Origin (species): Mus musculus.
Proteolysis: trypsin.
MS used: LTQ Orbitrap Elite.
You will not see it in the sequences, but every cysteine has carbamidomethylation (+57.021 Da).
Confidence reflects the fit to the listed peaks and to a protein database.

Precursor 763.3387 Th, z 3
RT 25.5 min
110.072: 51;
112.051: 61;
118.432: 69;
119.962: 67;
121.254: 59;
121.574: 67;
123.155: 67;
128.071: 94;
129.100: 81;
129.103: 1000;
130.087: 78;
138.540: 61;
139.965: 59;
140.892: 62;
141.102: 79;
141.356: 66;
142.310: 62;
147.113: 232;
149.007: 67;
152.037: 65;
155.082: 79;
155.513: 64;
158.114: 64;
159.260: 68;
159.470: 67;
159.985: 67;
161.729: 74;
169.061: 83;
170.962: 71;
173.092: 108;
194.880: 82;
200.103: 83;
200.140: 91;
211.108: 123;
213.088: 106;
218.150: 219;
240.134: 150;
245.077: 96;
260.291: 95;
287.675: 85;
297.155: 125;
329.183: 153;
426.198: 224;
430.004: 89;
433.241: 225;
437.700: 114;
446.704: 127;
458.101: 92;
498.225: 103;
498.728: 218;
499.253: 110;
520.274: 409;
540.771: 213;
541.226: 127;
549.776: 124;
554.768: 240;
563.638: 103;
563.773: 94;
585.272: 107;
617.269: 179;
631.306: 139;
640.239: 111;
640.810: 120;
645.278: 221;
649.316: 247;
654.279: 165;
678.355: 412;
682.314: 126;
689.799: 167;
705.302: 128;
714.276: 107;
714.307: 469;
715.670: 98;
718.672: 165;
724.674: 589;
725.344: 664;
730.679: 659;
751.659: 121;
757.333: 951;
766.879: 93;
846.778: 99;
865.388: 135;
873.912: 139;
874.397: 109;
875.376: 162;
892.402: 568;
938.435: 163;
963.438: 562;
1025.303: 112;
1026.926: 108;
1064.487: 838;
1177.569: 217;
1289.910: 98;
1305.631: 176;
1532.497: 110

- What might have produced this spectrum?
  EGKEDS(ph)EKGALTAQDESSQAK (secure)

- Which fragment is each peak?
  * 147.113 = y1
* 218.150 = y2
* 433.241 = y4
* 520.274 = y5
* 649.316 = y6
* 892.402 = y8
* 446.704 = y8++
* 963.438 = y9
* 1064.487 = y10
* 1177.569 = y11
* 1305.631 = y13
* 865.388 = y16++
* 129.103 = y1-H2O
* 130.087 = y1-NH3
* 200.140 = y2-H2O
* 329.183 = y3-NH3
* 631.306 = y6-H2O
* 874.397 = y8-H2O
* 875.376 = y8-NH3
* 437.700 = y8-H2O++
* 873.912 = y17-H3PO4++
* 938.435 = y18-H3PO4++
* 169.061 = b2-H2O
* 297.155 = b3-H2O
* 426.198 = b4-H2O
* 541.226 = b5-H2O
* 563.773 = b11-H3PO4++
* 654.279 = b12-H2O++
* 689.799 = b13-H2O++
* 1026.926 = b19-H2O++
* 730.679 = prec-H3PO4+++
* 757.333 = prec-H2O+++
* 155.082 = TA-H2O internal
* 173.092 = TA internal
* 200.103 = AQ internal
* 245.077 = ED internal